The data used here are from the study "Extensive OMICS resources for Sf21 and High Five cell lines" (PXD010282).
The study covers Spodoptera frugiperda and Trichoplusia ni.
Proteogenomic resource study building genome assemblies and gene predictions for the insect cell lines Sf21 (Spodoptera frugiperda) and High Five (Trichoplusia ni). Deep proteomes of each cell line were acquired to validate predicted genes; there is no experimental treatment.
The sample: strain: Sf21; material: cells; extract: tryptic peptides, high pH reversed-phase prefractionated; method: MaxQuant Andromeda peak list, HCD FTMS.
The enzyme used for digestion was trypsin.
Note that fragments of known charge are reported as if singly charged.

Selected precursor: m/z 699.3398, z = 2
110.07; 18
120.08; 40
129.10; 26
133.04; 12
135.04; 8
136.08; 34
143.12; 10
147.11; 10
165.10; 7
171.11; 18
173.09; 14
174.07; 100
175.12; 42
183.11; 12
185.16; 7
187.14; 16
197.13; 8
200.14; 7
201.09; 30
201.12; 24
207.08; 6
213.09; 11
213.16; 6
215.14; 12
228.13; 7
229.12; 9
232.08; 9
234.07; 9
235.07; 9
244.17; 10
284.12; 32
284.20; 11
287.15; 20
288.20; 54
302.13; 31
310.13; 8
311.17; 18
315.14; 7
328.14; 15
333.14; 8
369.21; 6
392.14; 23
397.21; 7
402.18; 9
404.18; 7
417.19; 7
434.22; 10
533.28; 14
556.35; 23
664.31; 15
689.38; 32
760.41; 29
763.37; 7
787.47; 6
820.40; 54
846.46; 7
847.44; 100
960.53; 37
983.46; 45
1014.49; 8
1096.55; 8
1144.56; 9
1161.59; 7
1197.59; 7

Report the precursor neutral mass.
1396.665 Da, where the mass equals 2 times (m/z − 1.00728).

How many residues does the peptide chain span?
Its length is 12 residues.

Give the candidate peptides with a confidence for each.
AETLYGVC[+57.0215]TDIR (secure, 99%)

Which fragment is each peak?
133.04: Imm-C(cam); 136.08: Imm-Y; 173.09: a2; 175.12: y1; 201.09: b2; 284.12: b3-H2O; 288.20: y2; 302.13: b3; 397.21: b4-H2O; 664.31: y5; 763.37: y6; 820.40: y7; 983.46: y8; 1096.55: y9; 1197.59: y10